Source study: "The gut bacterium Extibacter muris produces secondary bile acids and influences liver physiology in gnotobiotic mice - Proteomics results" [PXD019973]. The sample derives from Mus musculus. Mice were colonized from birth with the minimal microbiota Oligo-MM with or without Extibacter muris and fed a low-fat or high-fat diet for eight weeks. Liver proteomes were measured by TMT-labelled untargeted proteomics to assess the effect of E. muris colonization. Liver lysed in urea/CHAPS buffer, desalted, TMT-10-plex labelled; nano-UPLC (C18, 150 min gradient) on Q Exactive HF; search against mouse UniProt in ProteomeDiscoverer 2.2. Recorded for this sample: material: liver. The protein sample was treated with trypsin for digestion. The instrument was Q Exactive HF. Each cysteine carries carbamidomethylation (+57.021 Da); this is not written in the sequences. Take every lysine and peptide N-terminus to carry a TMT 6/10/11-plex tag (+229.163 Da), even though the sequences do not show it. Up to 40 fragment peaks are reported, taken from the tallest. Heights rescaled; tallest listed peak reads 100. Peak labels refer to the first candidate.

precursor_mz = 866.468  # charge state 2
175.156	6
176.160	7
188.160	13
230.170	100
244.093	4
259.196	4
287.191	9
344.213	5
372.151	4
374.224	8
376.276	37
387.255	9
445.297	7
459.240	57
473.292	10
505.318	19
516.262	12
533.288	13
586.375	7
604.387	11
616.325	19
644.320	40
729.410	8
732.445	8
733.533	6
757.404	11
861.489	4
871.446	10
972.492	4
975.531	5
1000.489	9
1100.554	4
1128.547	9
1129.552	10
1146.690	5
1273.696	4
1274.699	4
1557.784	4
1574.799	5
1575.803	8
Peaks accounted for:
| m/z | ion |
|---|---|
| 376.276 | y1 +K |
| 505.318 | y2 +E |
| 604.387 | y3 +V |
| 732.445 | y4 +Q |
| 861.489 | y5 +E |
| 975.531 | y6 +N |
| 1273.696 | y9 +GQI |
| 287.191 | b1 +G |
| 344.213 | b2 +G |
| 459.240 | b3 +D |
| 516.262 | b4 +G |
| 644.320 | b5 +Q |
| 757.404 | b6 +I |
| 871.446 | b7 +N |
| 1000.489 | b8 +E |
| 1128.547 | b9 +Q |
| 586.375 | y3-H2O |
| 259.196 | a1 |
| 616.325 | a5 |
| 729.410 | a6 |
| 972.492 | a8 |
| 1100.554 | a9 |
| 244.093 | int NE |
| 372.151 | int NEQ |
| 230.170 | cleaved tag |
| 1129.552 | b9 iso1 |
| 1274.699 | y9 iso1 |
Peptide call: GGDGQINEQVEK (prob. 99%)
PTMs: only the fixed ones
Matched intensity: 81%
Bonds covered: 11 of 11
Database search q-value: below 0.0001
Protein match: Peroxisomal membrane protein PEX14 (Pex14, Q9R0A0)
Location: 351-362
Species: Mus musculus
Measured neutral mass: 1730.921 Da
Stretches of unproven order: none